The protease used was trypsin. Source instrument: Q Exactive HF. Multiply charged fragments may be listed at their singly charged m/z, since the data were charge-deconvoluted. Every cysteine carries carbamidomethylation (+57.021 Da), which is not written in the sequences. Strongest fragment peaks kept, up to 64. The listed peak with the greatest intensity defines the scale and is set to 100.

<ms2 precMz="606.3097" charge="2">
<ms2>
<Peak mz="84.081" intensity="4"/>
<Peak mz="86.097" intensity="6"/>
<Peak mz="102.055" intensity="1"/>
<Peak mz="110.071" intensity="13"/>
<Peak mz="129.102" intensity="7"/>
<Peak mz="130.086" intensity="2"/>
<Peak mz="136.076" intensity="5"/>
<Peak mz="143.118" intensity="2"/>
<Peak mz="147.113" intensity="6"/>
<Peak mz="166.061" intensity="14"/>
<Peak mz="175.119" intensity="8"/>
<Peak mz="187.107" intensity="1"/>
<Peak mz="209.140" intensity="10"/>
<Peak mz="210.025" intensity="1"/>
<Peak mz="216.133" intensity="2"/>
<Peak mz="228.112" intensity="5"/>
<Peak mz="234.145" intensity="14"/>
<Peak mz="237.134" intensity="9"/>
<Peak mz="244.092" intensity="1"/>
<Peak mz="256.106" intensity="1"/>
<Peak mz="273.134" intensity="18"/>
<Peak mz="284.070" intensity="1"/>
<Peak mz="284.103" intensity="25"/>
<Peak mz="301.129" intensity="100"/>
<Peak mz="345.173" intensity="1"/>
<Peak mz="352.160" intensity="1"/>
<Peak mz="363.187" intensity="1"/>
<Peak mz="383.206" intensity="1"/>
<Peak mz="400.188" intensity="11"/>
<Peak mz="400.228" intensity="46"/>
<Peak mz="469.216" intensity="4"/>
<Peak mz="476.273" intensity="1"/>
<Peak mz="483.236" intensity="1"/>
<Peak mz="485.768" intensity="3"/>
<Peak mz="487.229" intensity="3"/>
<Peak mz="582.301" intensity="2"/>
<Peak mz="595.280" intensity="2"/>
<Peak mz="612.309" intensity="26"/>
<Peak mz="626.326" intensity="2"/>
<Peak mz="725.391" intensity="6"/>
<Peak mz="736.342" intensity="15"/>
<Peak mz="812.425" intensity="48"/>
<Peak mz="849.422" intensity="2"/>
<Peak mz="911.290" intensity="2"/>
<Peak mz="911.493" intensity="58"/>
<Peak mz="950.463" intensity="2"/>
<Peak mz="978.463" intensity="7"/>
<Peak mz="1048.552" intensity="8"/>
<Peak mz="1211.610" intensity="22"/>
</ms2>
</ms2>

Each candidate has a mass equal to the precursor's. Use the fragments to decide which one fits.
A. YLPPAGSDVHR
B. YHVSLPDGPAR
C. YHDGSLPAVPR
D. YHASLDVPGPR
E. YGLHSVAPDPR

YHVSLPDGPAR, option B. A count of matched b and y ions gives 2 for A, 9 for B, 4 for C, 4 for D and 2 for E.

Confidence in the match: 99%
Annotation: immonium L/I = 86.10; immonium H = 110.07; immonium Y = 136.08; y1 = 175.12; int. VS = 187.11; int. HV-28 = 209.14; int. HV = 237.13; a2 = 273.13; b2 = 301.13; y4-17 = 383.21; y4 = 400.23; b4-18 = 469.22; b4 = 487.23; b5-18 = 582.30; y6-17 = 595.28; y6 = 612.31; y7 = 725.39; y8 = 812.43; y9 = 911.49; y10 = 1048.55; parent = 1211.61